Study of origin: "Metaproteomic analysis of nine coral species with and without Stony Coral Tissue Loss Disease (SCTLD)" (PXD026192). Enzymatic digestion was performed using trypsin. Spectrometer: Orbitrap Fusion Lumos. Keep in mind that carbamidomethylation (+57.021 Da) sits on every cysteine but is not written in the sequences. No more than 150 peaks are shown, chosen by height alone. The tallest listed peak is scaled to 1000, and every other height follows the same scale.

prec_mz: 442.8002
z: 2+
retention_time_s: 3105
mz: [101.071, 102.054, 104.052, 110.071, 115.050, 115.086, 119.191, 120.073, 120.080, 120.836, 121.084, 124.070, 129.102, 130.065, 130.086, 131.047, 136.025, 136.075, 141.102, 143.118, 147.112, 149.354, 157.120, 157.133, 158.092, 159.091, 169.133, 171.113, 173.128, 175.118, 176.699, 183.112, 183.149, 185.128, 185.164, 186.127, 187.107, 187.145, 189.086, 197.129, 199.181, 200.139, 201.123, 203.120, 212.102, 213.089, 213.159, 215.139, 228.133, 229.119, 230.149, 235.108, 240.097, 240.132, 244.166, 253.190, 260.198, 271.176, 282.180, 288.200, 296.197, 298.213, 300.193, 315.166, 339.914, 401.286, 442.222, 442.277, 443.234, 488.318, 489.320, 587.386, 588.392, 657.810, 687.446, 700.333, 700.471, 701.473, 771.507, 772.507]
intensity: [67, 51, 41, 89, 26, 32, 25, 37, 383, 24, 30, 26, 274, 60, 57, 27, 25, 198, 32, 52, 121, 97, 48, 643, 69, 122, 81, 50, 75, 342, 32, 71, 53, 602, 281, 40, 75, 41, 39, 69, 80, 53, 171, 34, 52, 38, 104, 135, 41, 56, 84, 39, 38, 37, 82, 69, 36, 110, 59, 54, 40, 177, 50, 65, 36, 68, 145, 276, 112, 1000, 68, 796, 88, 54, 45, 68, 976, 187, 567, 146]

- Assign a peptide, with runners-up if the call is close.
  * IAIVSILR - 0.99

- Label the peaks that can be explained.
  - a2, 157.13
- y1-NH3, 158.09
- internal SI-CO, 173.13
- y1, 175.12
- internal SI-H2O, 183.11
- b2, 185.13
- internal IV-CO, 185.16
- internal VS, 187.11
- internal SI, 201.12
- internal IV, 213.16
- y2-NH3, 271.18
- internal IVS-H2O, 282.18
- y2, 288.20
- b3, 298.21
- internal IVS, 300.19
- y3, 401.29
- y4, 488.32
- y4 M+1, 489.32
- y5, 587.39
- y5 M+1, 588.39
- y6, 700.47
- y6 M+1, 701.47
- y7, 771.51
- y7 M+1, 772.51

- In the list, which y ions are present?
  y1, y2, y3, y4, y5, y6 and y7.

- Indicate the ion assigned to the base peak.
  That's y4 at m/z 488.318, in other words the last 4 residues (SILR), charge 1+.